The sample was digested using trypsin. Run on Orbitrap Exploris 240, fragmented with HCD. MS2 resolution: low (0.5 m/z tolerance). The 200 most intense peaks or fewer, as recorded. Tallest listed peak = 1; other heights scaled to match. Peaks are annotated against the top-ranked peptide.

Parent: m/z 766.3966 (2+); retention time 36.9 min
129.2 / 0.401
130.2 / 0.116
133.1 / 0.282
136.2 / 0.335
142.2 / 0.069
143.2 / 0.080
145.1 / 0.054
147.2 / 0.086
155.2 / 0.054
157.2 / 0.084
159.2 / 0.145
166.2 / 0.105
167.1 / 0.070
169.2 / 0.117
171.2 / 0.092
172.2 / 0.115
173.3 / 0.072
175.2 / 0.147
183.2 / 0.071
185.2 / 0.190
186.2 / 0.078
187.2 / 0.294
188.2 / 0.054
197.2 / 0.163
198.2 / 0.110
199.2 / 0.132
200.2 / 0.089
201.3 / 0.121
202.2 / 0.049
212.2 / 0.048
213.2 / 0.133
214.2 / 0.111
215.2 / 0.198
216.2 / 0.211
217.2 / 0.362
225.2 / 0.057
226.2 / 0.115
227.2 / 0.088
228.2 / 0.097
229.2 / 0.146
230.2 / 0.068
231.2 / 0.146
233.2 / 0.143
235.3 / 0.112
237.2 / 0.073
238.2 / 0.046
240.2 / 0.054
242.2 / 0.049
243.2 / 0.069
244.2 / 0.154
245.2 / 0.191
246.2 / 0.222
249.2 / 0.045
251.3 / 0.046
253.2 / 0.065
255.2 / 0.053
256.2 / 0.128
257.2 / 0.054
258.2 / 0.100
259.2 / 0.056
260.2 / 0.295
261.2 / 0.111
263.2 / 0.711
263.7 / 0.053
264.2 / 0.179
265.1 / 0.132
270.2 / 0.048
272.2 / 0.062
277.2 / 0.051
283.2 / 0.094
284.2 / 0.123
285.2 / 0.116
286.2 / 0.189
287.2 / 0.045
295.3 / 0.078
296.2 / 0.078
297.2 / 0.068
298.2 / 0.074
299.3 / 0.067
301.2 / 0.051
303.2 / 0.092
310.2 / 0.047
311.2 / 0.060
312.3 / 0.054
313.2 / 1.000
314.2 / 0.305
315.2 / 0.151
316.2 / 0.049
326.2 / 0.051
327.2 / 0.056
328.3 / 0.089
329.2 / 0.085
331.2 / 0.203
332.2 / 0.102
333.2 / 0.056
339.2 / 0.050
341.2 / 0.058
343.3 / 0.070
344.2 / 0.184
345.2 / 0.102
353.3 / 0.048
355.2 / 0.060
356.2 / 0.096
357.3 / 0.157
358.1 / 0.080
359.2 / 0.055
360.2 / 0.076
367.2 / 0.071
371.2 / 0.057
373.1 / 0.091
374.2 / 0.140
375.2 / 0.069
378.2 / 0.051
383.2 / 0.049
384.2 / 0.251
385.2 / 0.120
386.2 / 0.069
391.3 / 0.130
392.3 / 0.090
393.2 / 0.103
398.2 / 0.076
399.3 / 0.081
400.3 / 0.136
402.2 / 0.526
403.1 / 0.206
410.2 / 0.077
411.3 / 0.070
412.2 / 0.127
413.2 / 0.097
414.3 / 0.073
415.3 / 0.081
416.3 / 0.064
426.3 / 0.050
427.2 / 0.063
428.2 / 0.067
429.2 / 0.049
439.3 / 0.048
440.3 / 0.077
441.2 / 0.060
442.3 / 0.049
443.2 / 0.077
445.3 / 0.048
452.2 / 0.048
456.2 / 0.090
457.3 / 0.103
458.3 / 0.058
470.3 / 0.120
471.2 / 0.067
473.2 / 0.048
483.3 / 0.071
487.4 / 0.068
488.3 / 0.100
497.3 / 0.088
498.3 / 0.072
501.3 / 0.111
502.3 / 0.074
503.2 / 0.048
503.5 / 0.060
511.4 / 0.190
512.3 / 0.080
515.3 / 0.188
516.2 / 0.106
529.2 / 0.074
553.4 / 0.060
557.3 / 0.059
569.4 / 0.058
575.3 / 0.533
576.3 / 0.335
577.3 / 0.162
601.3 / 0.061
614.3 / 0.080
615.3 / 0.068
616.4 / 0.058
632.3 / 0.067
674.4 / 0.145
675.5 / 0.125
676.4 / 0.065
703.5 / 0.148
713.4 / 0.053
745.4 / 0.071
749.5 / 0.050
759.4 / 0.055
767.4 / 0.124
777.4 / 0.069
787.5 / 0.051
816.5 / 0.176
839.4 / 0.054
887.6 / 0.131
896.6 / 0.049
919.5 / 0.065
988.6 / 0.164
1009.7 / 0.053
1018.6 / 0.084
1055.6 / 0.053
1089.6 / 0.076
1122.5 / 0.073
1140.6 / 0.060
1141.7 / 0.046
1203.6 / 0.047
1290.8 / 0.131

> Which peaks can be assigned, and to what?
y1 at 166.2 | y2 at 263.2 | y3 at 391.3 | y5 at 575.3 | y6 at 674.4 | y7 at 787.5 | b2 at 145.1 | b3 at 260.2 | b4 at 331.2 | b5 at 402.2 | b6 at 515.3 | b7 at 614.3 | b8 at 745.4 | y2-18 at 245.2 | b4-18 at 313.2 | b5-18 at 384.2 | b6-18 at 497.3 | a4 at 303.2 | a6 at 487.4 | a5 or y3-17 at 374.2

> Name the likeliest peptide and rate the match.
  SGDAAIVMLVPSKPM[Oxidation] (confidence 0.98)

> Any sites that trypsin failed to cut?
No missed sites.

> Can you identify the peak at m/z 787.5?
The ion observed at m/z 787.5 is y7. It represents the last 7 residues (LVPSKPM), charge 1+.

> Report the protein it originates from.
Elongation factor 1-alpha (544670, A0A7M7H3B9), residues 396 to 410 (not unique: other genes encoding it, 1).